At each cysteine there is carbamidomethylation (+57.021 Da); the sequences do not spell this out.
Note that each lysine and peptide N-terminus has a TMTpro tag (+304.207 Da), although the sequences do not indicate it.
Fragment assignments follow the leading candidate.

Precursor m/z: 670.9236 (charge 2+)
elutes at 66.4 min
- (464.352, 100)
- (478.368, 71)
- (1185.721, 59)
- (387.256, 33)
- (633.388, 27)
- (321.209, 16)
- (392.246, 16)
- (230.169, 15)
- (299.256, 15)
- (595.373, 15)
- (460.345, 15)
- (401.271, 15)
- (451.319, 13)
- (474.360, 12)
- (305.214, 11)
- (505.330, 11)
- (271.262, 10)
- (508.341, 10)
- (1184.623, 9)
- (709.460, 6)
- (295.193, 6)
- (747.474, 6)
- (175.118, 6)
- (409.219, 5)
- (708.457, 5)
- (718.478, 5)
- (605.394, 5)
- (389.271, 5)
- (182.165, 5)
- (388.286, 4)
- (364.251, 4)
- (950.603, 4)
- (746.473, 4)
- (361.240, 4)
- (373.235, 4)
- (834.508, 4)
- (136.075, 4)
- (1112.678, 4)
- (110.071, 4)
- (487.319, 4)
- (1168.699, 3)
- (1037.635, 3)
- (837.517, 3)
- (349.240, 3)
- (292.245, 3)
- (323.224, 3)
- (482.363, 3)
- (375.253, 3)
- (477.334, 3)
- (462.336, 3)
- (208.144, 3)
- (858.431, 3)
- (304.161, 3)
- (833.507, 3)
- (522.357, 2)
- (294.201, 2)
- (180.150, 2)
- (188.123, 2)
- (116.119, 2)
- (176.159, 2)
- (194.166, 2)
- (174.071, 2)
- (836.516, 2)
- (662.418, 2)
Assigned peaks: 451.319 y1, 508.341 y2, 595.373 y3, 708.457 y4, 836.516 y5, 392.246 b1, 505.330 b2, 633.388 b3, 746.473 b4, 833.507 b5, 487.319 b2-H2O, 364.251 a1, 477.334 a2, 605.394 a3, 718.478 a4, 305.214 intact tag
Sequences that fit:
- SLQLSGK (confidence 99%)
PTMs: only the fixed ones
Chemical formula: C47[13C]14H107N11[15N]4O17
Mass error: +0.4 ppm
Bond coverage: 6 of 6
Protein match: BOS complex subunit NOMO1 (Nomo1, Q6GQT9)
Position in protein: 525-531
Residues whose order the peaks leave open: none

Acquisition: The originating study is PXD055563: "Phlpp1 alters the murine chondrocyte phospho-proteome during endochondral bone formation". Sample origin: Mus musculus. Sample conditions: material: chondrocytes; extract: total protein (unenriched); fraction: 03. Protease: trypsin. Instrument used: Orbitrap Fusion Lumos.